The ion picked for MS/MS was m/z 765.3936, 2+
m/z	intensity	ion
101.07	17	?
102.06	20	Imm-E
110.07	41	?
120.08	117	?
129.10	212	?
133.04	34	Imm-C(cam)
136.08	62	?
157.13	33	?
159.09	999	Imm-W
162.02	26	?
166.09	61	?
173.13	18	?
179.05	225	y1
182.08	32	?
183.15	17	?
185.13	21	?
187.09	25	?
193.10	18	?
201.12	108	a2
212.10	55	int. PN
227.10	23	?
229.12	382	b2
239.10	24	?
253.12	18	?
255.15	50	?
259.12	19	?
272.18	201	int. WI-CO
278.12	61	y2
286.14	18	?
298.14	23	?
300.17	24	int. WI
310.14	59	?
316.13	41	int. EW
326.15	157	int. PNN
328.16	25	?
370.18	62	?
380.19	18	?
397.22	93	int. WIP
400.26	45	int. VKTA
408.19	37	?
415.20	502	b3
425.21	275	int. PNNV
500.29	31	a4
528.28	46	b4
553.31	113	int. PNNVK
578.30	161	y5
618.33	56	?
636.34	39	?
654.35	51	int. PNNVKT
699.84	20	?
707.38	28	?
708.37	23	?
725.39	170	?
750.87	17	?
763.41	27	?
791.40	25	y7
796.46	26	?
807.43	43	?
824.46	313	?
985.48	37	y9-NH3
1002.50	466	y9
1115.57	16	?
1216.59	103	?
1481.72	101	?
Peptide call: VEWIPNNVKTAVC[+57.0215]
Probability: 0.99
Runners-up: none in contention
Modifications: carbamidomethylation on C13 | Molecular formula: C68H108N18O20S | Theoretical neutral mass: 1528.7708 Da | Mass error: +1.2 ppm | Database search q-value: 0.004 | Observed mass: 1528.773 Da

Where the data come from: Sample: Mus musculus. Conditions of this sample: extract: 80% acetonitrile supernatant, HLB solid phase extraction, reduced and alkylated peptides. Which protease was used? None; the peptides were measured undigested. Run on Q Exactive.